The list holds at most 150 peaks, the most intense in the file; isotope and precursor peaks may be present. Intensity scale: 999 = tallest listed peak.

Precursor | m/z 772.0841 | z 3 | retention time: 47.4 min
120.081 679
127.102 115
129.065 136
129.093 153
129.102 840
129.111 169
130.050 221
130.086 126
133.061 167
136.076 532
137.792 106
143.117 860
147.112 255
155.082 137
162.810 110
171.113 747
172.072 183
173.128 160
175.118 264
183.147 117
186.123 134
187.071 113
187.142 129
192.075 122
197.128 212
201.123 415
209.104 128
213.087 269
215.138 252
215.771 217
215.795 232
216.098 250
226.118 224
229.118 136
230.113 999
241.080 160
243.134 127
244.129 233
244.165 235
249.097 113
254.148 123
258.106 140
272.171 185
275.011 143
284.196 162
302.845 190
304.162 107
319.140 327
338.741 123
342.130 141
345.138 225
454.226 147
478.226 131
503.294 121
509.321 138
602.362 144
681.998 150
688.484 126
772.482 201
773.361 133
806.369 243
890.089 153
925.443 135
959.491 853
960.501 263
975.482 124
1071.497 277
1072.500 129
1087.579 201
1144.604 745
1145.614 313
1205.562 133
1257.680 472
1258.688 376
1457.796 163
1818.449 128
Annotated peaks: y1+ = 175.118 | y4+ = 503.294 | y5+ = 602.362 | y9+ = 959.491 | y10+ = 1087.579 | y11+ = 1144.604 | y12+ = 1257.680 | y14+ = 1457.796 | b2+ = 171.113 | b3+ = 284.196 | a2+ = 143.117 | int(AAT-H2O) = 226.118 | int(AAT) = 244.129 | int(SQE) = 345.138 | y9+ 13C = 960.501 | y11+ 13C = 1145.614 | y12+ 13C = 1258.688
Leading candidate: AVISSQEAATVIGKGGENVSQIR
Reliability: strong, 90%
Cleavages seen: 10 of 22
Order not fixed by the main ion series: A1-V2, S4-A9, T10-V11, G15-N18, S20-I22

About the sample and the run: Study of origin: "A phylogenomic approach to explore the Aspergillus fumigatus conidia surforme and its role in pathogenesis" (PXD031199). Sample details: material: conidial surface peptides (trypsin shaving); medium: potato dextrose agar. Cleavage enzyme: trypsin. Acquired on Q Exactive HF.